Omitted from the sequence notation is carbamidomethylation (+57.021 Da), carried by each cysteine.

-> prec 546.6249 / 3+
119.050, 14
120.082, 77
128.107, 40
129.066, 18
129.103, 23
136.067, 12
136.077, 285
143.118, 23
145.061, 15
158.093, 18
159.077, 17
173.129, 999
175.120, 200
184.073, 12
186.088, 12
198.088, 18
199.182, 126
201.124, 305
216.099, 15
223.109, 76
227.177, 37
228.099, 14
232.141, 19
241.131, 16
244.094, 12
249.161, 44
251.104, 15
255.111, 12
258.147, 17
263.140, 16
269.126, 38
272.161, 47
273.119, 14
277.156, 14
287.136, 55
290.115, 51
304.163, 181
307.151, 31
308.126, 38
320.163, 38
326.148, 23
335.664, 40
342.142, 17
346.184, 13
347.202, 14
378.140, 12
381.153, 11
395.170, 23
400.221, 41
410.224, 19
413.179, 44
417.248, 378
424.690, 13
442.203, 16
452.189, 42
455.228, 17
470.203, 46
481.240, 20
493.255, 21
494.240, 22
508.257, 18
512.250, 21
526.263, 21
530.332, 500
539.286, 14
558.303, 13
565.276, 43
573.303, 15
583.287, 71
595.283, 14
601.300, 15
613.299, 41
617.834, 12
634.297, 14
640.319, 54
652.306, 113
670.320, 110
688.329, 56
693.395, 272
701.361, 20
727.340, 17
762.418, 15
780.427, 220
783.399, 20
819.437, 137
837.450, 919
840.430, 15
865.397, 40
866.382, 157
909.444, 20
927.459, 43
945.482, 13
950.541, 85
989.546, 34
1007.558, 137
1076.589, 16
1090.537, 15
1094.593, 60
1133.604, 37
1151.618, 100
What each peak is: 175.120 [y1 +R], 304.163 [y2 +E], 417.248 [y3 +L], 530.332 [y4 +L], 693.395 [y5 +Y], 347.202 [y5^2], 780.427 [y6 +S], 837.450 [y7 +G], 950.541 [y8 +L], 1007.558 [y9 +G], 1094.593 [y10 +S], 1151.618 [y11 +G], 201.124 [b2 +SI], 272.161 [b3 +A], 688.329 [b9], 158.093 [y1-NH3], 287.136 [y2-NH3], 400.221 [y3-NH3], 762.418 [y6-H2O], 819.437 [y7-H2O], 410.224 [y7-H2O^2], 989.546 [y9-H2O], 1076.589 [y10-H2O], 539.286 [y10-NH3^2], 1133.604 [y11-H2O], 617.834 [y12-H2O^2], 526.263 [b7-H2O], 613.299 [b8-H2O], 670.320 [b9-H2O], 783.399 [b10-H2O], 840.430 [b11-H2O], 927.459 [b12-H2O], 173.129 [a2], 129.066 [internal-AG], 145.061 [internal-GS], 159.077 [internal-GT], 186.088 [internal-AGG], 198.088 [internal-GGT-H2O], 199.182 [internal-LL-CO], 216.099 [internal-GGT], 223.109 [internal-SY-CO], 227.177 [internal-LL], 249.161 [internal-YL-CO], 251.104 [internal-SY], 258.147 [internal-SGL], 273.119 [internal-GGTG], 277.156 [internal-YL], 290.115 [internal-GSY-H2O], 308.126 [internal-GSY], 136.077 [imm. Y]
Shortlist:
1) SIAGGTGSGLGSYLLER (99%)
Modifications: none | Calculated mass: 1636.8420 Da | Precursor mass error: +6.6 ppm | Matched intensity: 80% | Cleavages seen: 13 of 16 | Residues whose order the peaks leave open: S1-I2, G4-T6

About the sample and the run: The sample was taken from Homo sapiens. Spectra were acquired by HCD fragmentation.